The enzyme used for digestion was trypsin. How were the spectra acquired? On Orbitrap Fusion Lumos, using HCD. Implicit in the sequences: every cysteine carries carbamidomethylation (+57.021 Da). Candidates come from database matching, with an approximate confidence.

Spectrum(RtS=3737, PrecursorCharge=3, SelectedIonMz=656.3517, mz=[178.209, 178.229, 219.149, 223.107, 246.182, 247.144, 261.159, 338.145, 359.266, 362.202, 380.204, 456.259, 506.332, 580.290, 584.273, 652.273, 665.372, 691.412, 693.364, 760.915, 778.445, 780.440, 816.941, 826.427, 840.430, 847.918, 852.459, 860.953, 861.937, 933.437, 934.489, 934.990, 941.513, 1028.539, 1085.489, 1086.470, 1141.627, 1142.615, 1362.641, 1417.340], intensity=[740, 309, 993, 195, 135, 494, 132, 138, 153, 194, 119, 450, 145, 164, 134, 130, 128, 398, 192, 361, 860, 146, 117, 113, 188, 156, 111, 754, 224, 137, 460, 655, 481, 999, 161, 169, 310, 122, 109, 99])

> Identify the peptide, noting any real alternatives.
VFAEHK(+114.04)ISYSGQFLVK (confidence 0.99)

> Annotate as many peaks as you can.
246.18	y2
359.27	y3
506.33	y4
691.41	y6
778.45	y7
941.51	y8
1028.54	y9
1141.63	y10
760.92	y12^2
860.95	y14^2
934.49	y15^2
247.14	b2
584.27	b5
826.43	b6
219.15	a2
261.16	int FL
338.15	int AEH
380.20	int HK(+114.04)
934.99	y15^2 13C